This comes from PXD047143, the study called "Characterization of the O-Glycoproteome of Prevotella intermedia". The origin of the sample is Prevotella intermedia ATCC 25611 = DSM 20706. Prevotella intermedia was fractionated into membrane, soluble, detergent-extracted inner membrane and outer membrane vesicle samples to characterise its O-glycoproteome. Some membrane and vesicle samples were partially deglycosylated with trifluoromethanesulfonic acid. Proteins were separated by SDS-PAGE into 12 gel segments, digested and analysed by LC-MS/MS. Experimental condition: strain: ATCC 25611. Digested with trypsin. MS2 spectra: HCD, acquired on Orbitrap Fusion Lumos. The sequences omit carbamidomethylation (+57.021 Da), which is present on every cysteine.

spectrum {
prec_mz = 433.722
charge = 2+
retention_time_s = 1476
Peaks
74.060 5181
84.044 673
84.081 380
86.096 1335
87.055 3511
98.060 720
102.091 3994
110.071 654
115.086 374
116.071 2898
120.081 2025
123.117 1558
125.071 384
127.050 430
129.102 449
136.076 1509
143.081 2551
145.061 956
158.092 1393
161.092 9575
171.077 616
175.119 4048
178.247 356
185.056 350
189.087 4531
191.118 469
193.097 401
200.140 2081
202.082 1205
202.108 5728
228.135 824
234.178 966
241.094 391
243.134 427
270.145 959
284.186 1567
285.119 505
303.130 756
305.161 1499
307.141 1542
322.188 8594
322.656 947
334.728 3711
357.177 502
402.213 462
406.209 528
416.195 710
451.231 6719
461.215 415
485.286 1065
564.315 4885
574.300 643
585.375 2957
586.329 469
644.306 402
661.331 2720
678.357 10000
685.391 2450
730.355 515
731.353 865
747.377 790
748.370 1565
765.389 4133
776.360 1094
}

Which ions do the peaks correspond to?
175.12  y1
322.19  y2
451.23  y3
564.32  y4
678.36  y5
765.39  y6
189.09  b2
303.13  b3
158.09  y1-NH3
305.16  y2-NH3
661.33  y5-NH3
747.38  y6-H2O
748.37  y6-NH3
171.08  b2-H2O
285.12  b3-H2O
74.06  a1
161.09  a2
200.14  int NI-CO
202.08  int SN
228.14  int NI
243.13  int IE
357.18  int NIE
84.04  immonium E-H2O
86.10  immonium L/I
87.06  immonium N
120.08  immonium F

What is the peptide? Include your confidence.
TSNIEFR 99%